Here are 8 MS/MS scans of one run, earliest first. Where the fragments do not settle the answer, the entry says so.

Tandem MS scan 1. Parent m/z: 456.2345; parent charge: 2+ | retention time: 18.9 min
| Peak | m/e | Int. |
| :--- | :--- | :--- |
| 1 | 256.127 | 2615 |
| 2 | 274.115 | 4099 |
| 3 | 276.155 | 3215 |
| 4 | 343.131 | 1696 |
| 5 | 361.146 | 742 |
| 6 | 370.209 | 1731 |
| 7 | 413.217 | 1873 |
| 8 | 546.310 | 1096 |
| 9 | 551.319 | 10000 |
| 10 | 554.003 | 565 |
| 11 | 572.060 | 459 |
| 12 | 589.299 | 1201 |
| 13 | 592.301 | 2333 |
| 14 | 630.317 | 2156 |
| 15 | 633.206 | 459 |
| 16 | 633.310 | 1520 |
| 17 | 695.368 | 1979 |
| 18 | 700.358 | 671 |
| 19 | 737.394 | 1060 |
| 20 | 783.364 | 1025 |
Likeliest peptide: SSWFKEK
Probability correct: 95%
Ion assignments:
m/z 276.155: y2
m/z 361.146: b3
m/z 551.319: y4
m/z 737.394: y5

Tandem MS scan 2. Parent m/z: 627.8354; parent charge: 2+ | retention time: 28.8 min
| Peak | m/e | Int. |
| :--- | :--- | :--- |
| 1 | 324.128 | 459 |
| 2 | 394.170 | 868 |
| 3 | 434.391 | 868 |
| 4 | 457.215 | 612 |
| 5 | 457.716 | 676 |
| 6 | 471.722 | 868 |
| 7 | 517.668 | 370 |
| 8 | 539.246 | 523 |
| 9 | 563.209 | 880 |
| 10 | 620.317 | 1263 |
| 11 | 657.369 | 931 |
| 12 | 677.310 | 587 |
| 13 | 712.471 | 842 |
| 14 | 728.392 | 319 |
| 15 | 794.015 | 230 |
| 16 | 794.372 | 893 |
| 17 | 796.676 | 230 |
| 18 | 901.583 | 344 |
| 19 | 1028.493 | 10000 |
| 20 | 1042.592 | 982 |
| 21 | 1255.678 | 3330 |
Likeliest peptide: LIPHSSSLMNR
Probability correct: 90%
Ion assignments:
m/z 457.215: y8-H2O++
m/z 457.716: y8-NH3++
m/z 620.317: y5
m/z 794.372: y7
m/z 1028.493: y9

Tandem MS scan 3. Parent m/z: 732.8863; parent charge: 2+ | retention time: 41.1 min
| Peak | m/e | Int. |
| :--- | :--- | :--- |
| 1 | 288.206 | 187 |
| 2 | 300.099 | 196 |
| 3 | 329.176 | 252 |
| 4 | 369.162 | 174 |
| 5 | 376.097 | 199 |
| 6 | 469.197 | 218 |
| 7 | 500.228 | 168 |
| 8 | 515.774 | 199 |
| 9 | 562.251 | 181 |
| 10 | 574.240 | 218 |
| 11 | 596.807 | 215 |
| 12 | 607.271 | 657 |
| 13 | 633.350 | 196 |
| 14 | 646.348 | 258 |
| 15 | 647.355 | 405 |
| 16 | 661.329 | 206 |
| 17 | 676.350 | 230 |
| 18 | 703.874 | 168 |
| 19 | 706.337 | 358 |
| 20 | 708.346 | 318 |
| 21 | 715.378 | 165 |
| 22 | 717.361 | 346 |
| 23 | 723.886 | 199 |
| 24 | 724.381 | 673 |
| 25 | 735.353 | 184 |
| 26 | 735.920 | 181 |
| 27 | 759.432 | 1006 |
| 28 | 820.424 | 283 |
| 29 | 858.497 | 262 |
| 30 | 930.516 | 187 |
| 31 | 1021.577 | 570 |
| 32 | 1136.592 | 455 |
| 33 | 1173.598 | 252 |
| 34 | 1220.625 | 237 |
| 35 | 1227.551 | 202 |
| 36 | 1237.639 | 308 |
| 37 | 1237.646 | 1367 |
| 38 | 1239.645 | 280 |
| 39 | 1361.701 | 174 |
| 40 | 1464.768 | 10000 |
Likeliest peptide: NLTDYVIKENQK
Probability correct: 99%
Ion assignments:
m/z 329.176: b3
m/z 607.271: b5
m/z 646.348: y5
m/z 706.337: b6
m/z 723.886: p-H2O++
m/z 724.381: p-NH3++
m/z 759.432: y6
m/z 858.497: y7
m/z 1021.577: y8
m/z 1136.592: y9
m/z 1220.625: y10-NH3
m/z 1237.639: y10
m/z 1464.768: p

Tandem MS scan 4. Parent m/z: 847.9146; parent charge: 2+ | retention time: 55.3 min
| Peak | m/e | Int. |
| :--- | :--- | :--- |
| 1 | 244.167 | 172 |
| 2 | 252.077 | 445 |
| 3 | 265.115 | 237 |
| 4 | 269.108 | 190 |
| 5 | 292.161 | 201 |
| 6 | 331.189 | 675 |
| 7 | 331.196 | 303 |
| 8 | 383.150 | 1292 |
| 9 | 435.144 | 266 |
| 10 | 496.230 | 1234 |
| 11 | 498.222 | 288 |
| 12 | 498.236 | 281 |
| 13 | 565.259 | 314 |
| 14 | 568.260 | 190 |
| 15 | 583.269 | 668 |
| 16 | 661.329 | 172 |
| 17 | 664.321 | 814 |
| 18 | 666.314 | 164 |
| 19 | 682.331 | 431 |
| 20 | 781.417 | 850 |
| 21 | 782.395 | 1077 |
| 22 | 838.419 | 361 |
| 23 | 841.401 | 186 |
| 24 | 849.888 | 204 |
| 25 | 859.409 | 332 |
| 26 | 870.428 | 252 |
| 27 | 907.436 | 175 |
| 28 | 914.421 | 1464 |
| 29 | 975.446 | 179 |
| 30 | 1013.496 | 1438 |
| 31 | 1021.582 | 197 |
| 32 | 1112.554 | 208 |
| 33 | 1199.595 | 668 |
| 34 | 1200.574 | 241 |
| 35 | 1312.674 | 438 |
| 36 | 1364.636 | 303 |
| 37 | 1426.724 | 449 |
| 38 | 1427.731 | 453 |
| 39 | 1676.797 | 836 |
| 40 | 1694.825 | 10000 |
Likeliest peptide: MHNLSVVGSYEFSPK
Probability correct: 99%
Ion assignments:
m/z 244.167: y2
m/z 269.108: b2
m/z 331.196: y3
m/z 383.150: b3
m/z 496.230: b4
m/z 498.236: y9-H2O++
m/z 565.259: b5-H2O
m/z 583.269: b5
m/z 664.321: b6-H2O
m/z 682.331: b6
m/z 781.417: b7
m/z 782.395: y14++
m/z 838.419: b8
m/z 907.436: b9-H2O
m/z 914.421: y8
m/z 1013.496: y9
m/z 1112.554: y10
m/z 1199.595: y11
m/z 1312.674: y12
m/z 1364.636: b12
m/z 1426.724: y13
m/z 1427.731: y13 M+1
m/z 1694.825: p

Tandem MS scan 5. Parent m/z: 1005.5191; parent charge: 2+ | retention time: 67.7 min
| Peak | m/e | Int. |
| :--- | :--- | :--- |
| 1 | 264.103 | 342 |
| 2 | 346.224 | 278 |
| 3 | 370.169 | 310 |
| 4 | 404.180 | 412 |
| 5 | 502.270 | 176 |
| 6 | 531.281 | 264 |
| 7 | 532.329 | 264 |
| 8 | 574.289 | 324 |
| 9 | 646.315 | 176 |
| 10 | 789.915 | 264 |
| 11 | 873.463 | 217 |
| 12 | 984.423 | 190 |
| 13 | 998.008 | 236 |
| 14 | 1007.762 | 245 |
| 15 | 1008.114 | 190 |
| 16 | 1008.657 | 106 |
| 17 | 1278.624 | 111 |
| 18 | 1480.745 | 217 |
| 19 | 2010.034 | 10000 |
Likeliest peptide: IGFDVSLYKNINDGEAVR
Probability correct: 60%
Ion assignments:
m/z 531.281: y5
m/z 646.315: y6
m/z 1278.624: y11
m/z 2010.034: p

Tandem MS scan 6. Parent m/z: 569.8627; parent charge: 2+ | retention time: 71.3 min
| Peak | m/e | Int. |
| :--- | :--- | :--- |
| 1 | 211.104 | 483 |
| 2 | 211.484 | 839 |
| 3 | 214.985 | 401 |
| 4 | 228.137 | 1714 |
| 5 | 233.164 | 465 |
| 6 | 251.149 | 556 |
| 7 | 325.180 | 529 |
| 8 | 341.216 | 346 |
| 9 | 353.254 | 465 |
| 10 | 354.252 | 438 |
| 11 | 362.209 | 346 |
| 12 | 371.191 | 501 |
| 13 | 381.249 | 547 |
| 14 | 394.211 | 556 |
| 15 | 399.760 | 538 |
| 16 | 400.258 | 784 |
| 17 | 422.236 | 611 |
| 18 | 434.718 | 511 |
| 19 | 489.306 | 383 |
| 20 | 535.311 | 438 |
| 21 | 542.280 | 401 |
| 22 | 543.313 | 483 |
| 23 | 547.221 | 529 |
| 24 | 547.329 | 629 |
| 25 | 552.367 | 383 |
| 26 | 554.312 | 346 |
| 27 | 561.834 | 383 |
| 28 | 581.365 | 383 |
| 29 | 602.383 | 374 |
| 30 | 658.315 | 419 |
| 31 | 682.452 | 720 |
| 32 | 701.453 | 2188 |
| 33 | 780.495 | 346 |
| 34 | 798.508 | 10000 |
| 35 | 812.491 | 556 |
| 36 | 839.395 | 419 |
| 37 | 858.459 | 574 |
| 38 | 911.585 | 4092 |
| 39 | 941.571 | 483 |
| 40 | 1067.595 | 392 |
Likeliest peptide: no reliable match

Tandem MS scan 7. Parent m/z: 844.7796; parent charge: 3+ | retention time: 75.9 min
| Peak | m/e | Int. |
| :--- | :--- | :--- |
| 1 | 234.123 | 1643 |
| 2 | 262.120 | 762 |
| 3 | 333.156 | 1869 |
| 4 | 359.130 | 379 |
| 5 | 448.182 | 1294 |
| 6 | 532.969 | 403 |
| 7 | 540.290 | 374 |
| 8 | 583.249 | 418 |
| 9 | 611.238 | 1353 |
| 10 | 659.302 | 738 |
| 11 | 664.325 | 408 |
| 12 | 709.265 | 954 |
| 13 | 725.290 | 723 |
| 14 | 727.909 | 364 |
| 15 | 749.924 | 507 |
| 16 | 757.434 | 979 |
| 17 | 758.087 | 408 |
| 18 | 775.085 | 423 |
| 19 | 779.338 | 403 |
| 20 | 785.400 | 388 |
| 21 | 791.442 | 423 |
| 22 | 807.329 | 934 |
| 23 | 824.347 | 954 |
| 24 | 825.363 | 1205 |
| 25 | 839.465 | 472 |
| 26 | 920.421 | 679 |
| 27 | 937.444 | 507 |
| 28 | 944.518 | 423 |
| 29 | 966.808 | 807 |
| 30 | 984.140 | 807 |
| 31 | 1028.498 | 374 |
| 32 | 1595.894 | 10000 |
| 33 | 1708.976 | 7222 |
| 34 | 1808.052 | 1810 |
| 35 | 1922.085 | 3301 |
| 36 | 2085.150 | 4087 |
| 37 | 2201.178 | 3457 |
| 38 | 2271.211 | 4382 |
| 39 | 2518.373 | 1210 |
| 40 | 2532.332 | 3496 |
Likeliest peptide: NFADYNVLPAQISFIPKPTGSPR
Probability correct: 90%
Ion assignments:
m/z 234.123: a2
m/z 262.120: b2
m/z 333.156: b3
m/z 448.182: b4
m/z 725.290: b6
m/z 749.924: y14++
m/z 807.329: b7-NH3
m/z 920.421: b8-NH3
m/z 937.444: b8
m/z 1595.894: y15
m/z 1708.976: y16
m/z 1808.052: y17
m/z 1922.085: y18
m/z 2085.150: y19
m/z 2271.211: y21
m/z 2532.332: p

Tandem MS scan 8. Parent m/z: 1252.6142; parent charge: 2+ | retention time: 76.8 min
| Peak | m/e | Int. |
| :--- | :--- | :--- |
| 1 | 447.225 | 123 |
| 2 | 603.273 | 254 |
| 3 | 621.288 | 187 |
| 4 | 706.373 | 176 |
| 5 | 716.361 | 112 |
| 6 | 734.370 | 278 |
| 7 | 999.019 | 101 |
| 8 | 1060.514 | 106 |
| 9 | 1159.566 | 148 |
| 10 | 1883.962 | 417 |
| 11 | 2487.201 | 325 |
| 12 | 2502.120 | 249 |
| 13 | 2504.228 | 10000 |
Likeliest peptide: AEGSYILPDNVPANEFLNLEGNK
Probability correct: 90%
Ion assignments:
m/z 447.225: y4
m/z 603.273: b6-H2O
m/z 621.288: b6
m/z 716.361: b7-H2O
m/z 734.370: b7
m/z 999.019: y18++
m/z 1060.514: b10
m/z 1159.566: b11
m/z 1883.962: y17
m/z 2504.228: p

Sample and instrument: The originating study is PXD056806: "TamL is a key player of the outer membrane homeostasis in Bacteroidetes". Sampled organism(s): Flavobacterium johnsoniae. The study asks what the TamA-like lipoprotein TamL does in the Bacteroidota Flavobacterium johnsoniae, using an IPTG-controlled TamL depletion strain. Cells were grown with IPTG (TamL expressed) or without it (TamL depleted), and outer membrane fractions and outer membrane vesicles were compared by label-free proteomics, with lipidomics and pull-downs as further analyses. Sample conditions: medium: CYE medium. The proteins had been digested by trypsin. Measured on timsTOF Pro.